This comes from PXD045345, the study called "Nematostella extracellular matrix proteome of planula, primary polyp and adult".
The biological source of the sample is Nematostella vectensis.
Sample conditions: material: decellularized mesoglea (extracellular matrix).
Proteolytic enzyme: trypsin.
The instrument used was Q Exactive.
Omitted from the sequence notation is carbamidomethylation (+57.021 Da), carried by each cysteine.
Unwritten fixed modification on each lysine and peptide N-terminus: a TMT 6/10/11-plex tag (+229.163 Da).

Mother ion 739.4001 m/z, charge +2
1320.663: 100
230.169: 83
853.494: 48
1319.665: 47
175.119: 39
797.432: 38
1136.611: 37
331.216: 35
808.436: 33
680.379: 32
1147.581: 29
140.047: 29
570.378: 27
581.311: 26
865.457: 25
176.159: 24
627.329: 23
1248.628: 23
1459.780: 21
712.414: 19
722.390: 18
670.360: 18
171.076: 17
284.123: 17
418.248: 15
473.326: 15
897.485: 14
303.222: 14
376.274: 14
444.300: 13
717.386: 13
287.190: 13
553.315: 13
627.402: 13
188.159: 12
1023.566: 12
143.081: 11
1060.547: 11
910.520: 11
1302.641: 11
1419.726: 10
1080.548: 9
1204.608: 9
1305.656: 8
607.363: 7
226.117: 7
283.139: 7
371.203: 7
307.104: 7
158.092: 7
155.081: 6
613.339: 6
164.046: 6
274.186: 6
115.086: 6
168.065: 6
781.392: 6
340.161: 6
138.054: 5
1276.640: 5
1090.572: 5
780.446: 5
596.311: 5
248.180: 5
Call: TSYVQGPQNVR
Est. probability: 99%
PTMs: only the fixed ones
Mass error: -2.1 ppm
Bonds covered: 9 of 10
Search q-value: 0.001
Source protein: Sperm-associated antigen 17 (NEMVEDRAFT_v1g220777, A7T172)
Species: Nematostella vectensis
Measured neutral mass: 1476.786 Da
Residues whose order the peaks leave open: P7-Q8
What each peak is: y1-NH3 (158.092); y1 (175.119); tag ion (230.169); y2 (274.186); int QGP (283.139); a1 (303.222); b1 (331.216); int PQN (340.161); y3-NH3 (371.203); b2 (418.248); a3 (553.315); b3 (581.311); y5-NH3 (596.311); y5 (613.339); y6 (670.360); b4 (680.379); a5 (780.446); y7-NH3 (781.392); b5 (808.436); b6 (865.457); y8 (897.485); y9 (1060.547); b8 (1090.572); y10 (1147.581); b9 (1204.608)